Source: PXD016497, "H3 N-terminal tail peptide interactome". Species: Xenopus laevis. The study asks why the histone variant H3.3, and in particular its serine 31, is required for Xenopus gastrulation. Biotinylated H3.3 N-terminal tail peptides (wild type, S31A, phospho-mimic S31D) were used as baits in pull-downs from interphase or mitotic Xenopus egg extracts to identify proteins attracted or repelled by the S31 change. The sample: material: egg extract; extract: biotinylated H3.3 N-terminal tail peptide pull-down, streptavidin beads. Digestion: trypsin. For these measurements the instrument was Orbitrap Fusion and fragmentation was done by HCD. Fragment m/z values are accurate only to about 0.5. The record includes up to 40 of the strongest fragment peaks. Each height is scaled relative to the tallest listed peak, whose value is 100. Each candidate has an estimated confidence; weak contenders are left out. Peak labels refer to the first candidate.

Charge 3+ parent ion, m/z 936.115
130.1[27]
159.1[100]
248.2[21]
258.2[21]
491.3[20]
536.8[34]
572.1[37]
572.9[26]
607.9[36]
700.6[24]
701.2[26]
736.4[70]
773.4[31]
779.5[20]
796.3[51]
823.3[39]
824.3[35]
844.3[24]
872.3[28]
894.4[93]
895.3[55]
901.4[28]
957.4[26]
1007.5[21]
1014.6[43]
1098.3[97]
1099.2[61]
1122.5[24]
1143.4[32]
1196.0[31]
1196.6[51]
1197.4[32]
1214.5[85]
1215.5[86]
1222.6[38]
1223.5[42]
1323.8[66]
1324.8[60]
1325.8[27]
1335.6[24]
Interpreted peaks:
248.2,y2
491.3,y4
823.3,y8
894.4,y9
1007.5,y10
1222.6,y12
1335.6,y13
796.3,b7
536.8,b9^2
1143.4,b10
572.1,b10^2
1214.5,b11
607.9,b11^2
701.2,b12^2
957.4,b17^2
130.1,y1-NH3
736.4,b13^2 or y7
159.1,imm. W
895.3,y9 isotope
Candidate peptides:
- HDNSTLQFEAAWALTNIASGTSDQTK - confident, 99%
Mods: none; Formula: C120H184N34O44; Theoretical neutral mass: 2805.3206 Da; Backbone bonds with an ion: 12 of 25; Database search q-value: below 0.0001; Precursor neutral mass: 2805.323 Da; Residues whose order the peaks leave open: H1-Q7, F8-E9, T15-N16, S19-S22, D23-Q24, T25-K26